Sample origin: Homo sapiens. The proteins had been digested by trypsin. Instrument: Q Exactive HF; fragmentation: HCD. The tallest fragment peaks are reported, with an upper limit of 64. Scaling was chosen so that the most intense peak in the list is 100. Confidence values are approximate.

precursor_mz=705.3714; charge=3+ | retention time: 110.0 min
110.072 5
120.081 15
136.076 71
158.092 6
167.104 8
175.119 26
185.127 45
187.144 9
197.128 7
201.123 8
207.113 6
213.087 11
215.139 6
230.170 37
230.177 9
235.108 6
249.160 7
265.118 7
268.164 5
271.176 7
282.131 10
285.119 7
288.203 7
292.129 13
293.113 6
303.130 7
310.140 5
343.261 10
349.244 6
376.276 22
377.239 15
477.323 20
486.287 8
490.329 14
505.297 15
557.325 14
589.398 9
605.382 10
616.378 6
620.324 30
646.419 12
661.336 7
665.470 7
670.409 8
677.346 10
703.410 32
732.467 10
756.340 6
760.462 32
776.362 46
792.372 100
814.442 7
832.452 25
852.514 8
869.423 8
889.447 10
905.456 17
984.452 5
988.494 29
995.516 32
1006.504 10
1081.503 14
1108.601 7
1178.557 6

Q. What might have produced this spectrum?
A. [TMT6plex]-FQDGDLTLYQ[Deamidated]SNTILR
Match confidence: 99%
Also possible: none

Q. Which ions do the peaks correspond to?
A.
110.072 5 ?
120.081 15 imm F
136.076 71 imm Y
158.092 6 y1-NH3
167.104 8 ?
175.119 26 y1
185.127 45 ?
187.144 9 int LT-CO
197.128 7 int LT-H2O
201.123 8 ?
207.113 6 ?
213.087 11 ?
215.139 6 int LT
230.170 37 cleaved tag
230.177 9 ?
235.108 6 ?
249.160 7 ?
265.118 7 int YQ[Deamidated]-CO
268.164 5 ?
271.176 7 y2-NH3
282.131 10 ?
285.119 7 int SNT-H2O
288.203 7 y2
292.129 13 ?
293.113 6 int YQ[Deamidated]
303.130 7 int SNT
310.140 5 ?
343.261 10 ?
349.244 6 a1
376.276 22 ?
377.239 15 b1
477.323 20 ?
486.287 8 ?
490.329 14 ?
505.297 15 b2
557.325 14 ?
589.398 9 ?
605.382 10 ?
616.378 6 y5
620.324 30 b3
646.419 12 ?
661.336 7 ?
665.470 7 ?
670.409 8 ?
677.346 10 b4
703.410 32 y6
732.467 10 ?
756.340 6 ?
760.462 32 ?
776.362 46 ?
792.372 100 b5
814.442 7 y7-H2O
832.452 25 y7
852.514 8 ?
869.423 8 ?
889.447 10 ?
905.456 17 b6
984.452 5 ?
988.494 29 b7-H2O
995.516 32 y8
1006.504 10 b7
1081.503 14 ?
1108.601 7 y9
1178.557 6 ?